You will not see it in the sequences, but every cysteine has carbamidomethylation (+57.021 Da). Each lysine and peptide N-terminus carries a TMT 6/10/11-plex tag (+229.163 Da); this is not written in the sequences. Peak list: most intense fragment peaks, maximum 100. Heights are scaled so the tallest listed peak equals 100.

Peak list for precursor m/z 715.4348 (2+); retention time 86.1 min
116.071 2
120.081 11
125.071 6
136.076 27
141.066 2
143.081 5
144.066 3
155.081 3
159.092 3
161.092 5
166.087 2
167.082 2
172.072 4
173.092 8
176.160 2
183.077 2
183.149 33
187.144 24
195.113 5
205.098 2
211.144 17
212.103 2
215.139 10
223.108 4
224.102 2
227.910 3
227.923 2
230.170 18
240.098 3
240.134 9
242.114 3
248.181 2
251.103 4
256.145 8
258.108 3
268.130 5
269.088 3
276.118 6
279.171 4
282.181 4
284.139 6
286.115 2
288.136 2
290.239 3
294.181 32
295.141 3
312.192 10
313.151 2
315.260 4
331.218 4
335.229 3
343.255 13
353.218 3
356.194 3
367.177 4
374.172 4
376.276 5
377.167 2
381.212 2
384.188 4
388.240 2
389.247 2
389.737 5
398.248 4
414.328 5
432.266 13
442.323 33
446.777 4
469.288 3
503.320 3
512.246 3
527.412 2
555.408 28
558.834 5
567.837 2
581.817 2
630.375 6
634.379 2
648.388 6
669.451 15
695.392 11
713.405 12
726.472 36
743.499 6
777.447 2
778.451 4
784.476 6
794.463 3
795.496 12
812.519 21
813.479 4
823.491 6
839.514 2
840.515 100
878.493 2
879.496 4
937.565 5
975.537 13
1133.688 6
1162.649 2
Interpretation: LVINGNPITIF (prob. 99%)
Modified residues: only the fixed ones
Chemical formula: C65[13C]4H113N14[15N]O17
Error: +0.5 ppm
Matched intensity: 45%
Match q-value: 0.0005
Source protein: Glyceraldehyde-3-phosphate dehydrogenase (GAPDH, P04406)
Location: 67-77
Measured neutral mass: 1428.855 Da
Specificity: one end was not made by the enzyme
Residues the ladder does not order: I8-T9
Labelled peaks: immonium F 120.081; y1 166.087; whole tag 230.170; y2 279.171; int(NGN) 286.115; int(PIT-H2O) 294.181; int(PIT) 312.192; a1 315.260; b1 343.255; a2 414.328; b2 442.323; a3 527.412; b3 555.408; b4 669.451; b5 726.472; a6 812.519; b6-NH3 823.491; b6 840.515; b7 937.565; b9-H2O 1133.688

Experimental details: The sample analysed here came from Homo sapiens. The sample: strain: HEK293; material: cell lysate; treatment: anti-myc co-immunoprecipitation (PMP22 bait); extract: anti-myc immunoprecipitate; method: TMT 6-plex, MudPIT LC-MS/MS. The proteins were cleaved with trypsin. Which fragmentation method? HCD.